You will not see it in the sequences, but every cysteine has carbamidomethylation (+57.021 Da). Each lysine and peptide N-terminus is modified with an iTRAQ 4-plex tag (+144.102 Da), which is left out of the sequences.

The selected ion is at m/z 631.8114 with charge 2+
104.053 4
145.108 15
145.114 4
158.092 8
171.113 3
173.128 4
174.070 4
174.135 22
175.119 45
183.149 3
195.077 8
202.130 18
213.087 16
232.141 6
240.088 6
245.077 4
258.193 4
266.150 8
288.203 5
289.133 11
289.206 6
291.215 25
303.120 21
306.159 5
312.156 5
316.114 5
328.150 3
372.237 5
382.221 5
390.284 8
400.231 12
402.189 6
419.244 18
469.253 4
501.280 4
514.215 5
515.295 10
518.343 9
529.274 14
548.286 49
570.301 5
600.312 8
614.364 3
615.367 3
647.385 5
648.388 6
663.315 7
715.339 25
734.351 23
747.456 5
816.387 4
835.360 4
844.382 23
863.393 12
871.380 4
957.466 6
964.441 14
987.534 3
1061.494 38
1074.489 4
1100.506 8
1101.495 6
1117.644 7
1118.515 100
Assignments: [(175.12, "y1 +R"), (306.16, "y2 +M"), (419.24, "y3 +L"), (548.29, "y4 +E"), (663.32, "y5 +D"), (734.35, "y6 +A"), (863.39, "y7 +E"), (964.44, "y8 +T"), (1061.49, "y9 +P"), (202.13, "b1 +G"), (400.23, "b3 +PT"), (529.27, "b4 +E"), (600.31, "b5 +A"), (715.34, "b6 +D"), (844.38, "b7 +E"), (957.47, "b8 +L"), (158.09, "y1-NH3"), (289.13, "y2-NH3"), (382.22, "b3-H2O"), (174.14, "a1"), (372.24, "a3"), (501.28, "a4"), (816.39, "a7"), (245.08, "internal DE"), (316.11, "internal EAD"), (328.15, "internal PTE"), (514.22, "internal PTEAD"), (104.05, "M immonium"), (145.11, "tag ion")]
Rank 1: GPTEADELMR [0.99]
PTMs: only the fixed ones
Formula: C49[13C]3H87N14[15N]O19S
Calculated monoisotopic mass: 1261.6094 Da
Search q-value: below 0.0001
Protein match: Glucose-6-phosphate 1-dehydrogenase 2 (G6pd2, P97324)
Location: 488-497

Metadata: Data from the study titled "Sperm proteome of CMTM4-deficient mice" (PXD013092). Sample species: Mus musculus. Recorded for this sample: material: sperm; itraq mix: Cmtm4 knockout and wild type. Digestion protease: trypsin. For these measurements the instrument was Q Exactive.